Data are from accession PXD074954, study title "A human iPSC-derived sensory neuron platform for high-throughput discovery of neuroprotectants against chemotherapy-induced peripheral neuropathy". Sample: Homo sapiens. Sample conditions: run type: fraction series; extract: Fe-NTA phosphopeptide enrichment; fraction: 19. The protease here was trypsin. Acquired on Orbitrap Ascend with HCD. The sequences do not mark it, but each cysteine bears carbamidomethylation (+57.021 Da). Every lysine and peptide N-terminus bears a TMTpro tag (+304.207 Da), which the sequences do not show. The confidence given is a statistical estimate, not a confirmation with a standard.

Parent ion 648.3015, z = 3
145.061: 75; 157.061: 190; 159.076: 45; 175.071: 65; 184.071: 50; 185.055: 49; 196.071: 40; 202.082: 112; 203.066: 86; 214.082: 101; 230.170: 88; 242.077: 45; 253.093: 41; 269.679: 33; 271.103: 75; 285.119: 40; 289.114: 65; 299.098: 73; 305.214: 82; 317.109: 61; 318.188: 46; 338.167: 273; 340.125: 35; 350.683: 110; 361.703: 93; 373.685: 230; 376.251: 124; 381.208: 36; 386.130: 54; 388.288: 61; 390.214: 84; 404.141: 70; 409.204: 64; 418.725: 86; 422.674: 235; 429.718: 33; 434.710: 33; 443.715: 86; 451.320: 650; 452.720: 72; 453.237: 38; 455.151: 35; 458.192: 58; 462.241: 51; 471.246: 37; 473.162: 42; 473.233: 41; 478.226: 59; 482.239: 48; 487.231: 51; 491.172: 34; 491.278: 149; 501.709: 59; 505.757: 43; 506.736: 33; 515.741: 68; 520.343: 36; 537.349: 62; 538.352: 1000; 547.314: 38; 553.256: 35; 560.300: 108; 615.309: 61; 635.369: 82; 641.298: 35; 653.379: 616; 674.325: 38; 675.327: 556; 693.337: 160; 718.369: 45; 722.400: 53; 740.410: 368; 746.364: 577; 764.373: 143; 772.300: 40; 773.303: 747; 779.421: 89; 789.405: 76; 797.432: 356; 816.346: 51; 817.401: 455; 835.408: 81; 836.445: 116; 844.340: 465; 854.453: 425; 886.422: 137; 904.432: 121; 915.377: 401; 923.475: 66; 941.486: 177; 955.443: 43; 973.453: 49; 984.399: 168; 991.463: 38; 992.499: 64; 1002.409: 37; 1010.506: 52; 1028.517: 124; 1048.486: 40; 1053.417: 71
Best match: ADS[+79.9663]DAASSGGSDSK 99%
Theoretical neutral mass: 1941.8814 Da | Mass error: +0.7 ppm | Protein match: Mediator of RNA polymerase II transcription subunit 26 (MED26, O95402) | Organism: Homo sapiens | Order not fixed by the main ion series: S3-D4
Fragment matches:
- y2, 538.352
- b4, 773.303
- y1, 451.320
- y3, 653.379
- b5-H3PO4, 746.364
- b4-H3PO4, 675.327
- b5, 844.340
- b6-H3PO4, 817.401
- y6, 854.453
- b6, 915.377
- y4, 740.410
- y5, 797.432
- int SS-H2O, 157.061
- y7, 941.486
- b7-H2O, 984.399
- b2, 491.278
- b1, 376.251
- y8, 1028.517
- b7-H3PO4, 904.432
- y6-H2O, 836.445
- int SGG, 202.082
- b3-H3PO4, 560.300
- y4-H2O 2+, 361.703
- y5-H2O, 779.421
- int SD, 203.066
- y6-H2O 2+, 418.725
- y5-H2O 2+, 390.214
- y3-H2O, 635.369
- cleaved tag, 305.214
- int SG, 145.061
- y7-H2O, 923.475
- int SSGG, 289.114
- int SS, 175.071
- int GGSD, 317.109
- y4-H2O, 722.400
- y8-H2O, 1010.506
- a5, 816.346
- y7-H2O 2+, 462.241
- int SGG-H2O, 184.071
- int SD-H2O, 185.055
- y3-H2O 2+, 318.188
- int AS, 159.076
- y8-H2O 2+, 505.757
- b9-H3PO4, 1048.486
- b8-H3PO4, 991.463
- y7 2+, 471.246
- b7, 1002.409
- y2-H2O, 520.343
- y2 2+, 269.679